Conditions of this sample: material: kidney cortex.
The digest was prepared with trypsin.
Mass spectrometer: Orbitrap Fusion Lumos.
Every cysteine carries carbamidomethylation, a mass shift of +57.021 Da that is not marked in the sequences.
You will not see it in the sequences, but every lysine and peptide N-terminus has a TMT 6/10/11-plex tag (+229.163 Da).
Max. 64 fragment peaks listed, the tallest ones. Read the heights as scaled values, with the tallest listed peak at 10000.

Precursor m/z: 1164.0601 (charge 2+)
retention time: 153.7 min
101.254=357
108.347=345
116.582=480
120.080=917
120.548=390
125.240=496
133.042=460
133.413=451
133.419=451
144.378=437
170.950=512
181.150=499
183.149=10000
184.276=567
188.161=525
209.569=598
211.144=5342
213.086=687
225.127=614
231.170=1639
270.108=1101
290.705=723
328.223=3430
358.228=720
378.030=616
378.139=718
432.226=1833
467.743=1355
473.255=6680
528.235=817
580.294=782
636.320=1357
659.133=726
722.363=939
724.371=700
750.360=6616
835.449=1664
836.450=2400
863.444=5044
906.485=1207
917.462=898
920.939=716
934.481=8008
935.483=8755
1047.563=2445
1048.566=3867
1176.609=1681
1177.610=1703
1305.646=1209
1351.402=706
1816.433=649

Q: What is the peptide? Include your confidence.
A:
* GADYNLAIEENCTFGDPIV, probability 0.99

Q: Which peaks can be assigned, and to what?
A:
F immonium: 120.080
C(cam) immonium: 133.042
internal PI-CO: 183.149
internal PI: 211.144
internal DP: 213.086
y2: 231.170
internal GDP: 270.108
y3: 328.223
b2: 358.228
b3: 473.255
b4: 636.320
a5: 722.363
b5: 750.360
a6: 835.449
b6: 863.444
a7: 906.485
b7-NH3: 917.462
b7: 934.481
b7 iso1: 935.483
b8: 1047.563
b9: 1176.609
b9 iso1: 1177.610
b10: 1305.646

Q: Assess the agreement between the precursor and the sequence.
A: +2.8 ppm, based on a calculated m/z of 1164.0568.

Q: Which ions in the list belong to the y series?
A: y2 and y3.

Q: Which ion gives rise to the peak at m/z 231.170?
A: m/z 231.170 represents y2, namely the last 2 residues (IV), charge 1+.

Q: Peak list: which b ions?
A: b2, b3, b4, b5, b6, b7, b8, b9 and b10.